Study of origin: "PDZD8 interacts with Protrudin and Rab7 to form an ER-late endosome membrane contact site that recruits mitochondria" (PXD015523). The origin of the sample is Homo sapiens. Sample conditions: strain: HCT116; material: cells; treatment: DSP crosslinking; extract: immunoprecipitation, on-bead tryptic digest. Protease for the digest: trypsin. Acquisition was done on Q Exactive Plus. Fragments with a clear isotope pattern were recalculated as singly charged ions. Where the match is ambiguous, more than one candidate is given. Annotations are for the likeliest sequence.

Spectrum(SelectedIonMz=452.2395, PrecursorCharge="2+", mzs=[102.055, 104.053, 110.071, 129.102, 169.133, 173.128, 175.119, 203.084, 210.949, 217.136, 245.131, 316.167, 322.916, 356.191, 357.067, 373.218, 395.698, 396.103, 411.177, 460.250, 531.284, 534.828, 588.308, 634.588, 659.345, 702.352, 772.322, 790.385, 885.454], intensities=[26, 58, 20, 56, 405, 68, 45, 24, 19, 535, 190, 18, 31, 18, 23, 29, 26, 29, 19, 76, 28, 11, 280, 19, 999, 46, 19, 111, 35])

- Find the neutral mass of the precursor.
  (m/z − 1.00728) × 2 = 902.464 Da.

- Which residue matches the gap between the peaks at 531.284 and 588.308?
  Difference 57.024, in line with glycine (G) (residue mass 57.021).

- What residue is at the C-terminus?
  Arginine [R].

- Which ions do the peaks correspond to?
  y1 +R: 175.12
y3 +PT: 373.22
y4 +S: 460.25
y5 +A: 531.28
y6 +G: 588.31
y7 +A: 659.35
y8 +M: 790.39
y8 2+: 395.70
b2 +LM: 245.13
b3 +A: 316.17
y3-NH3: 356.19
a2: 217.14
internal MA: 203.08
imm M: 104.05

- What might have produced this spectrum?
  LMAGASPTR 99%